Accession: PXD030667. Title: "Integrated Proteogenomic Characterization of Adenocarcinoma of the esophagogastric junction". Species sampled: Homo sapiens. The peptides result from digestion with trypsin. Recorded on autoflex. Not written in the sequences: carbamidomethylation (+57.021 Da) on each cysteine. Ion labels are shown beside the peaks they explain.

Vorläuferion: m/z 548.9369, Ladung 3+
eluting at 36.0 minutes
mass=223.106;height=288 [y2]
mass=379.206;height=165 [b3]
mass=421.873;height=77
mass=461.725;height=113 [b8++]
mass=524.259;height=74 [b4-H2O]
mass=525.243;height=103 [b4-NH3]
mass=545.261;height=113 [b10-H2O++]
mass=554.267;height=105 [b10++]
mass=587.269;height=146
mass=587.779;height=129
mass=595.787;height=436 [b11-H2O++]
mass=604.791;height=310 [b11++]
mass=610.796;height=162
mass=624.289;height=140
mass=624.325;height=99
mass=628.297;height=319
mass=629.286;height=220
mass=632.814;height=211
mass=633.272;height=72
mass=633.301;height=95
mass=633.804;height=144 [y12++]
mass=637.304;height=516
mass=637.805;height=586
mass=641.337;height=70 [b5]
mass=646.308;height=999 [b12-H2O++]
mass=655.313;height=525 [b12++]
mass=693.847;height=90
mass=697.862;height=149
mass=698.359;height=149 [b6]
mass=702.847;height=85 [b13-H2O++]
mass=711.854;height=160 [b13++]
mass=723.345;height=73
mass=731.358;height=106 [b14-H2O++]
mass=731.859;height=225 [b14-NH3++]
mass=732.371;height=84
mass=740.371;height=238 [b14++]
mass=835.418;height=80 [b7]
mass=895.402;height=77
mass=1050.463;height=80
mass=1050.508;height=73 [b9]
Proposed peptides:
#1 QLHYVGHSQGTTIGF (confident, 99%)
Monoisotopic mass: 1643.8056 Da; Precursor error: -10.2 ppm; Share of listed intensity explained: 58%; Cleavages seen: 11 of 14; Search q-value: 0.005; Protein: Gastric triacylglycerol lipase (LIPF, P07098); Location: 165-179; Species: Homo sapiens; Order taken from the database: Q1-H3, Y4-V5